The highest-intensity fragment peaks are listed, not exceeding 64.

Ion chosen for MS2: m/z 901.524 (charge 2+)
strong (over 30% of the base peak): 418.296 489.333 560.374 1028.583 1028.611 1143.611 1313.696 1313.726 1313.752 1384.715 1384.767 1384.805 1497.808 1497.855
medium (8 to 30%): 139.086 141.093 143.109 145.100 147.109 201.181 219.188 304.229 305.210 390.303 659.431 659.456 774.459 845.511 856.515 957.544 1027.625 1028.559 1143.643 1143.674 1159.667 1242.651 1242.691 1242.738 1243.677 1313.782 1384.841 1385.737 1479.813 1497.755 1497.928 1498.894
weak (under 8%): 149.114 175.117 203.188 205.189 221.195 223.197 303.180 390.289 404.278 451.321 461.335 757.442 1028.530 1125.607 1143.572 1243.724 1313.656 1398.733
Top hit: (+304.21)-LAAVDATVNQVLAGR
P(correct): 0.99
Lower-ranked matches: none close
Modifications: an iTRAQ 8-plex tag on the N-terminus | Formula: C71[13C]7H136N23[15N]O24 | Monoisotopic mass: 1801.0365 Da | Share of listed intensity explained: 45% | Source protein: Protein disulfide-isomerase A6 (PDIA6, A0ABI7X3W3) | Position in protein: 217-231 | Organism: Felis catus
Explained peaks: 175.117 -> y1; 303.180 -> y3; 390.303 -> a1; 418.296 -> b1; 461.335 -> a2; 489.333 -> b2; 560.374 -> b3; 659.431 -> b4; 757.442 -> y7; 774.459 -> b5; 845.511 -> b6; 856.515 -> y8; 957.544 -> y9; 1027.625 -> b8-H2O; 1028.583 -> y10; 1125.607 -> y11-H2O; 1143.611 -> y11; 1159.667 -> b9; 1242.691 -> y12; 1313.726 -> y13; 1384.767 -> y14

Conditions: Organism of origin: Felis catus. Proteins were proteolysed with trypsin. Recorded on TripleTOF 5600.